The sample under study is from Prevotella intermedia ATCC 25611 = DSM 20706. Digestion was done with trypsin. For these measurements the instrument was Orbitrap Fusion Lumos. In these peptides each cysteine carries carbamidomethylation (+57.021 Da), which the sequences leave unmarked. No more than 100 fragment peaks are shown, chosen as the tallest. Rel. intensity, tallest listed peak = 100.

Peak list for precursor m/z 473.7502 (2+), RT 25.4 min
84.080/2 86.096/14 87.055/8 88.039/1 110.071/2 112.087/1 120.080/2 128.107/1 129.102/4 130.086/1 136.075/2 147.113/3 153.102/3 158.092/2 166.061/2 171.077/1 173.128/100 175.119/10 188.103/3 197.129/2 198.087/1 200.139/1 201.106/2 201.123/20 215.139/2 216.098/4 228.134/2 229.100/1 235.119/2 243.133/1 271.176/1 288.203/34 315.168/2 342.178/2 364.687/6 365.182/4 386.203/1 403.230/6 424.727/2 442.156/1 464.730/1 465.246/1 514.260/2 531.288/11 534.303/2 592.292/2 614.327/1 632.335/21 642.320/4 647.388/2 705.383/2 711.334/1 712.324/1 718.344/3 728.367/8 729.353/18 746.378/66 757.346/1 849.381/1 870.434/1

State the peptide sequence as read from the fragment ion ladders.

Charge 2+ and m/z 473.7502 put the neutral mass of the precursor at 945.486 Da.

y ions: C-terminus first, starting mass water plus a proton (19.018):
y1 175.119: +156.101 = R
y2 288.203: +113.084 = L/I
y3 403.230: +115.027 = D
y4 531.288: +128.058 = Q
y5 632.335: +101.047 = T
y6 746.378: +114.043 = N
Step from the last y ion to MH+: 200.12 = perhaps L/I + S, or T + V (order unknown)

With a proton (1.007) as the starting point, the b ladder from the N-terminus reads:
b2 201.123: +200.116 = perhaps L/I + S, or T + V (order unknown)
b3 315.168: +114.045 = N

That gives [200.116 Da]NTQDLR; these steps do not settle the rest. Read L as L or I.

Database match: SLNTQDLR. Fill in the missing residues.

SL weighs 200.116, for the gap of 200.116.
Whole peptide: calculated 945.488 Da, measured 945.486.

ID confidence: near certain
Peak annotations:
86.096,imm(L/I)
87.055,imm(N)
88.039,imm(D)
112.087,imm(R-NH3)
158.092,y1-NH3+
173.128,a2+
175.119,y1+
188.103,int. NT-CO
198.087,int. NT-H2O
200.139,int. LN-CO
201.123,b2+
216.098,int. NT
228.134,int. LN
271.176,y2-NH3+
288.203,y2+
315.168,b3+
364.687,y6-H2O++
365.182,y6-NH3++
386.203,y3-NH3+
403.230,y3+
514.260,y4-NH3+
531.288,y4+
614.327,y5-H2O+
632.335,y5+
728.367,y6-H2O+
729.353,y6-NH3+
746.378,y6+